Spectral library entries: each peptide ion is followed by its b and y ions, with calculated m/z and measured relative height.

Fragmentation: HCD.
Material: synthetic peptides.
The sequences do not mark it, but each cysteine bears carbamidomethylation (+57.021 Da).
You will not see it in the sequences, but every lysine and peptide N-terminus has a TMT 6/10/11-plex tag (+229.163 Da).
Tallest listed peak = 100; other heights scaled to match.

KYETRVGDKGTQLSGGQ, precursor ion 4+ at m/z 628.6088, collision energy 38
147.076 80 y1
204.098 40 y2
261.119 15 y3
294.218 9 b1^2+
348.151 12 y4
375.749 3 b2^2+
379.566 5 b5^3+
440.271 18 b3^2+
461.235 7 y5
469.938 47 b8^3+
490.794 5 b4^2+
568.845 3 b5^2+
589.024 6 b9^3+
608.031 5 b10^3+
618.379 5 b6^2+
641.714 17 b11^3+
684.400 100 b12^3+
704.403 39 b8^2+
722.095 55 b13^3+
751.105 67 b14^3+
766.423 5 y13^2+
770.112 77 b15^3+
789.120 90 b16^3+
816.947 8 y14^2+
879.534 12 b3
963.000 7 y16^2+
1026.096 7 b12^2+
1104.621 15 y9

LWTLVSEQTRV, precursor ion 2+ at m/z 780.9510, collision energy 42
274.187 9 y2
343.254 100 b1
375.235 4 y3
503.294 22 y4
529.334 42 b2
630.381 53 b3
719.368 18 y6
722.411 7 b10^2+
743.465 51 b4
818.437 12 y7
842.534 25 b5
929.566 13 b6
931.521 15 y8
1032.568 19 y9
1058.608 6 b7
1218.648 31 y10
1287.715 5 b9

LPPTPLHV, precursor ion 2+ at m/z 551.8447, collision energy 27
255.145 83 y2
343.254 35 b1
368.229 6 y3
380.721 1 y7^2+
440.307 2 b2
465.282 23 y4
493.305 100 b7^2+
638.407 37 b4
760.435 27 y7
848.544 84 b6

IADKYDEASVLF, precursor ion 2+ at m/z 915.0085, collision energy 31
166.086 1 y1
279.170 6 y2
343.254 7 b1
414.291 3 b2
529.318 16 b3
582.837 46 b6^2+
647.358 17 b7^2+
682.877 26 b8^2+
726.393 90 b9^2+
775.927 100 b10^2+
832.469 76 b11^2+
1164.667 2 b6
1293.709 2 b7
1300.699 4 y9
1364.746 1 b8
1451.778 1 b9
1486.763 2 y11

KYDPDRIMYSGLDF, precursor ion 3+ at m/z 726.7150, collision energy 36
166.086 17 y1
281.113 16 y2
294.218 3 b1^2+
375.749 2 b2^2+
433.263 100 b3^2+
539.303 7 b5^2+
587.428 1 b1
617.353 3 b6^2+
673.895 2 b7^2+
739.416 4 b8^2+
820.947 2 b9^2+
864.463 4 b10^2+
865.518 19 b3
892.974 20 b11^2+
949.516 4 b12^2+
1007.029 9 b13^2+
1077.598 3 b5
1101.540 2 y9
1313.620 11 y11

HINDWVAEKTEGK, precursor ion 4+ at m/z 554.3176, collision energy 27
297.682 4 b3^2+
355.195 15 b4^2+
367.229 3 b1
376.276 1 y1
407.580 2 y7^3+
433.297 12 y2
448.235 31 b5^2+
480.313 3 b2
497.769 12 b6^2+
510.826 10 y5^2+
517.961 2 b9^3+
533.288 4 b7^2+
562.340 4 y3
575.348 19 y6^2+
594.356 2 b3
597.809 1 b8^2+
610.866 100 y7^2+
660.400 34 y8^2+
663.387 7 y4
709.383 19 b4
753.440 4 y9^2+
776.438 1 b9^2+
810.953 4 y10^2+
895.462 10 b5
994.531 3 b6

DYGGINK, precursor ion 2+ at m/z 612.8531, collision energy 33
345.197 100 b1
376.276 53 y1
490.319 44 y2
508.260 48 b2
565.282 17 b3
603.403 7 y3
622.303 27 b4
660.424 23 y4
717.446 61 y5
735.387 31 b5
849.430 26 b6
880.509 66 y6

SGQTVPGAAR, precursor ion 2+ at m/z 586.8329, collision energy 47
175.119 100 y1
236.137 3 y5^2+
246.156 9 y2
317.202 19 b1
374.215 21 y4
471.267 52 y5
502.282 64 b3
570.336 12 y6
603.330 88 b4
671.383 9 y7
702.398 28 b5
799.451 3 b6
856.464 16 y9
927.510 4 b8

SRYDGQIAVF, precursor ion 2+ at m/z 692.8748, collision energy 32
166.086 7 y1
265.155 7 y2
404.711 3 b5^2+
468.740 23 b6^2+
525.282 36 b7^2+
560.801 100 b8^2+
610.335 39 b9^2+
751.394 7 b4
808.415 2 b5
936.474 15 b6
1049.558 7 b7
1120.595 19 b8
1219.663 3 b9

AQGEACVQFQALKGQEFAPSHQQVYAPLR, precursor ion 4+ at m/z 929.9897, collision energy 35
175.119 34 y1
301.207 17 b1
385.256 28 y3
429.266 17 b2
456.293 24 y4
486.287 7 b3
556.304 34 y9^2+
599.820 10 y10^2+
615.330 38 b4
619.356 52 y5
648.346 48 y11^2+
683.865 14 y12^2+
686.367 55 b5
718.425 45 y6
757.399 7 y13^2+
846.398 62 b6
914.460 14 y16^2+
915.139 7 b21^3+
945.466 83 b7
957.825 28 b22^3+
974.030 14 b14^2+
974.542 83 y8
1000.511 21 b23^3+
1033.534 10 b24^3+
1038.059 17 b15^2+
1073.525 55 b8
1093.089 17 y17^2+
1102.580 52 b16^2+
1111.601 28 y9
1139.584 7 y28^3+
1149.631 17 y18^2+
1176.115 59 b17^2+
1181.613 7 b28^3+
1185.150 31 y19^2+
1198.633 31 y10
1211.633 83 b18^2+
1220.593 17 b9
1249.179 21 y20^2+
1295.686 100 y11
1303.676 21 b20^2+
1322.714 28 y21^2+
1348.652 14 b10
1366.723 21 y12
1386.743 10 y22^2+
1419.689 7 b11
1436.277 7 y23^2+
1513.791 7 y13
1827.914 7 y16

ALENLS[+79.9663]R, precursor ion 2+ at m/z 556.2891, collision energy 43
175.119 100 y1
301.207 80 b1
414.291 64 b2
543.334 86 b3
657.377 65 b4
770.461 8 b5

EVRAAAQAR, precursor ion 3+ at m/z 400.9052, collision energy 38
175.119 100 y1
246.156 11 y2
307.695 44 b3^2+
359.213 71 b1
372.217 11 y7^2+
374.215 35 y3
378.732 17 b5^2+
414.250 47 b6^2+
421.751 84 y8^2+
445.252 56 y4
458.281 34 b2
478.280 54 b7^2+
513.798 24 b8^2+
516.289 63 y5
587.326 81 y6